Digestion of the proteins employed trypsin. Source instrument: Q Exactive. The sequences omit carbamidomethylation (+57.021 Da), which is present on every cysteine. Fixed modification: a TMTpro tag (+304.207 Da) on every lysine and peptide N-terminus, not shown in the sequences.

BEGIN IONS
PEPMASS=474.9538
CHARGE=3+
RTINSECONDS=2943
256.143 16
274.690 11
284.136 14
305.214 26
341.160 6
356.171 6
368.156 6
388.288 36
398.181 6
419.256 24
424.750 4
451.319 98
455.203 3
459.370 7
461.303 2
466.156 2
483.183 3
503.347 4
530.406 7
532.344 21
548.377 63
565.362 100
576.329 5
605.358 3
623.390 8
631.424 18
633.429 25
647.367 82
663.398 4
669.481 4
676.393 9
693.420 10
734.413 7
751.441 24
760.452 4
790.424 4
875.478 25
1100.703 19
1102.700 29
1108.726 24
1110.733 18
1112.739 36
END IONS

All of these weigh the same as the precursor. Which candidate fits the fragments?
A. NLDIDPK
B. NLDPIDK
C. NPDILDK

It's A: NLDIDPK. b and y ions matched to peaks: 9 for A, 4 for B and 2 for C.

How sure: 99%
Fragment annotation:
mz,ion
274.690,y2 2+
305.214,intact tag
419.256,b1
451.319,y1
532.344,b2
548.377,y2
647.367,b3
663.398,y3
760.452,b4
875.478,b5